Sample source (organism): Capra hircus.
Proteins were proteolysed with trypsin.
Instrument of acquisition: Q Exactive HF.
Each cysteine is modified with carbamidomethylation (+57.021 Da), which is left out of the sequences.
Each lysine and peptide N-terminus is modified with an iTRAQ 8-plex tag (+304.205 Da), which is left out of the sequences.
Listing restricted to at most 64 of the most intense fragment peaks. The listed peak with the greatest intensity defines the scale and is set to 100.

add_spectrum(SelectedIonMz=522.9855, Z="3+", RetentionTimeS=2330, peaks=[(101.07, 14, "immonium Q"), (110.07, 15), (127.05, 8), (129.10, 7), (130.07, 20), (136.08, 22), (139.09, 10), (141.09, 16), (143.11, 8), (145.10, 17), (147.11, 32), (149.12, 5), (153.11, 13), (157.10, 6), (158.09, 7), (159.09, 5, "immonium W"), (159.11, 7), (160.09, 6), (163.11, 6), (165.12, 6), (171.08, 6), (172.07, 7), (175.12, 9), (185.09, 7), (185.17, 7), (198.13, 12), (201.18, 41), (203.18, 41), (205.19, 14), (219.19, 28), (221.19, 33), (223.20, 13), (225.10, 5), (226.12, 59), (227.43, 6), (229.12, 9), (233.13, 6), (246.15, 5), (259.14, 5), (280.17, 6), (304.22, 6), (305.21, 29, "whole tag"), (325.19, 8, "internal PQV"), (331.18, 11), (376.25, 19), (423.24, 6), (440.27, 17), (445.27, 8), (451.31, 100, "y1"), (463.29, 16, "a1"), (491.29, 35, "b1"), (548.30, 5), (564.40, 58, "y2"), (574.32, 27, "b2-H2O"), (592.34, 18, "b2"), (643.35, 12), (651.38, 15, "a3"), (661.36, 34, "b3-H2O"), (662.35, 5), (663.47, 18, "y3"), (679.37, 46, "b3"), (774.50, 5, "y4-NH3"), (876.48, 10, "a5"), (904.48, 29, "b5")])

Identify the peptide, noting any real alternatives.
* WTSPQVIK | near certain, 99%

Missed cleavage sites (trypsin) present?
No missed sites.

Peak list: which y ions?
y1, y2 and y3.

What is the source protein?
Multifunctional fusion protein (ALDH4A1, A0A8C2ND28), residues 589 to 596.

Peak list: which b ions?
b1, b2, b3 and b5.